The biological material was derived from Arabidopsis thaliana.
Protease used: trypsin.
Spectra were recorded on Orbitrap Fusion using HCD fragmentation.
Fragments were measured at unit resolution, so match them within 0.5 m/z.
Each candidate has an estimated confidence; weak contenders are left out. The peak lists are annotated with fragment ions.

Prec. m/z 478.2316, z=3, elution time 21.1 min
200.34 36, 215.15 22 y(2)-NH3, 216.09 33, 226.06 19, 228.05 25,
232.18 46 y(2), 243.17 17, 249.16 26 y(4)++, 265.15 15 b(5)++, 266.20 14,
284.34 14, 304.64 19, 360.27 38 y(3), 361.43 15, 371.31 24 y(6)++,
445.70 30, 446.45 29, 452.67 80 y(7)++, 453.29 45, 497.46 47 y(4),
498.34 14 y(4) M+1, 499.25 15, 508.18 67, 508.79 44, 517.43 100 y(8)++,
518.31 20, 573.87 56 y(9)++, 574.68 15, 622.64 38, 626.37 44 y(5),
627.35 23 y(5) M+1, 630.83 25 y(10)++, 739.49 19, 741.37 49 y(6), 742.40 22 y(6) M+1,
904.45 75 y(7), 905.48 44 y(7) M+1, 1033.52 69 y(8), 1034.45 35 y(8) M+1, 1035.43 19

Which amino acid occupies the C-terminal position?
Arginine [R].

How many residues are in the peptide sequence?
The peptide is 12 residues long.

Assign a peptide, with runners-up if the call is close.
ATNIEYDEHKGR
P(correct): 99%
Other candidates: nothing close